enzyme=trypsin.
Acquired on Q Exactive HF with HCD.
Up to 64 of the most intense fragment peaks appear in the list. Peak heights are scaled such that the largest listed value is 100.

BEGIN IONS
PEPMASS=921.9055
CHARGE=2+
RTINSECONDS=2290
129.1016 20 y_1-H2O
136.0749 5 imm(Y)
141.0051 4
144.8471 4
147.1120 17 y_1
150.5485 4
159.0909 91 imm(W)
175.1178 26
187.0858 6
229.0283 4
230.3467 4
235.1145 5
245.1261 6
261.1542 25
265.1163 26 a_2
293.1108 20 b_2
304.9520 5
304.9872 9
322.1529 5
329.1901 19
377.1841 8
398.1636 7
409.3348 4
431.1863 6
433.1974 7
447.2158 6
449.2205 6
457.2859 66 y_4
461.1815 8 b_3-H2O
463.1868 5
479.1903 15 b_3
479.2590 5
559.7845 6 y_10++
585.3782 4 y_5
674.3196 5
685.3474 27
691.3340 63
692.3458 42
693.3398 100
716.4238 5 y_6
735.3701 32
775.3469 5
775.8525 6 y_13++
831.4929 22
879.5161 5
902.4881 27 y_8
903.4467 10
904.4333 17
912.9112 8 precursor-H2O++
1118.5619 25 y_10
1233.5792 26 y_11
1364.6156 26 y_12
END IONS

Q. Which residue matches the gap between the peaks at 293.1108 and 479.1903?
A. The interval measures 186.0795 and matches tryptophan (W), residue mass 186.0793.

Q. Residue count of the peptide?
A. Number of residues: 15.

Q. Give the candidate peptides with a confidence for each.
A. EYWMDSEGEMKPGRK
How sure: secure, 99%
Could also be: none close

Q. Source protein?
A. Activated RNA polymerase II transcriptional coactivator p15 (Sub1, P11031), residues 87 to 101.